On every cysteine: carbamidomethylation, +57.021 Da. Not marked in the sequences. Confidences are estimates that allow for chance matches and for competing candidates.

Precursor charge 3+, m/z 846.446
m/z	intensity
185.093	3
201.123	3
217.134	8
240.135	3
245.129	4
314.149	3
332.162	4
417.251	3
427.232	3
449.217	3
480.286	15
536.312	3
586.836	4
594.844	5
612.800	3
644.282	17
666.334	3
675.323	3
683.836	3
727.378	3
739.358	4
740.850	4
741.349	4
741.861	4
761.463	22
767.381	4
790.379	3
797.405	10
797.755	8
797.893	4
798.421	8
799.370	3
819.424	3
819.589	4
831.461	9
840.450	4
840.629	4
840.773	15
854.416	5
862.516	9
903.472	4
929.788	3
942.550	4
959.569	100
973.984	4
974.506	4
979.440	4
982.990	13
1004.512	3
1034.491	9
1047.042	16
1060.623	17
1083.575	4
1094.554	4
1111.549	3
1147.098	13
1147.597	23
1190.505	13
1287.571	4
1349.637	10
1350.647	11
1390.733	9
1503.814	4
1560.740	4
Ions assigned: y8+ (959.57), b10+ (1147.60), y6+ (761.46), y9+ (1060.62), y18++ (1047.04), y8++ (480.29), prec-NH3+++ (840.77), y20++ (1147.10), y17++ (982.99), b12+ isotope (1350.65), b12+ (1349.64), y12+ (1390.73), b9+ (1034.49), y7+ (862.52), a2+ (217.13), y10++ (594.84), b13++ (739.36), b3+ (332.16), y13+ (1503.81), y17-H2O++ (973.98), y8-NH3+ (942.55), prec-H2O+++ (840.45), b8+ (903.47), b2+ (245.13), b14-H2O+ (1560.74), b3-H2O+ (314.15), b12++ (675.32), b4-H2O+ (427.23), int(SI) (201.12), int(PS) (185.09)
Candidate: FPSIKTDNMLSDQTPTPTRFLK
Conf.: high, 99%
Alternatives: none
PTMs: none
Chemical formula: C113H181N29O35S
Calculated mass: 2536.2996 Da
Explained intensity: 68%
Protein: Cyclic AMP-responsive element-binding protein 5 (CREB5, Q02930)
Position in protein: 46-67
Organism: Homo sapiens
Residues whose order the peaks leave open: F1-P2, T6-N8, S11-D12, P17-K22

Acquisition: The sample was prepared from Homo sapiens. Recorded for this sample: strain: U2OS; treatment: untreated; time: 0 h; extract: His10-SUMO-2 conjugate purification (denaturing). Cleaved with trypsin. Fragmentation: HCD.